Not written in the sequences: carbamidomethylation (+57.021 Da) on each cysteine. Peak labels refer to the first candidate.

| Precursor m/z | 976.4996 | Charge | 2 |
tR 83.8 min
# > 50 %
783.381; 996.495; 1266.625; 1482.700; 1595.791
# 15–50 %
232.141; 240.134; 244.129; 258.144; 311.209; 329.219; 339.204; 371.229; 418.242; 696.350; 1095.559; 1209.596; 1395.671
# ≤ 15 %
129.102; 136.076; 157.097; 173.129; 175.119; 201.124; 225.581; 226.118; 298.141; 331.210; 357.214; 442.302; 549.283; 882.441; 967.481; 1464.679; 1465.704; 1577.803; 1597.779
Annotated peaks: y1 175.12, y2 232.14, y3 331.21, y4 418.24, y5 549.28, y6 696.35, y7 783.38, y9 996.50, y10 1095.56, y11 1209.60, y12 1266.63, y13 1395.67, y14 1482.70, y15 1595.79, b2 157.10, b3 244.13, b4 357.21, y14-H2O 1464.68, b3-H2O 226.12, b4-H2O 339.20, a2 129.10, a4 329.22, internal SI-CO 173.13, internal SI 201.12, internal GSI-H2O 240.13, internal GSI 258.14, internal GSIL 371.23
Peptide: VGSILSEGNVNVSFMSVGR
Estimated confidence: very high, 99%
Not ruled out: none
Modifications: none | Calculated mass: 1950.9833 Da | Mass error: +0.7 ppm | Bond coverage: 16 of 18 | Organism: Solanum lycopersicum | Order taken from the database: V1-G2, N11-V12

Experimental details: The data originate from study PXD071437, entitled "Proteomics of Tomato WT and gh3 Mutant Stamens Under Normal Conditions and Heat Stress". Biological source: Solanum lycopersicum. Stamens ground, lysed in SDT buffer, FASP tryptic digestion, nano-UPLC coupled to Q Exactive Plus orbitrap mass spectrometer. Recorded for this sample: strain: Micro-Tom; material: stamens from 10 mm floral buds. enzyme=trypsin.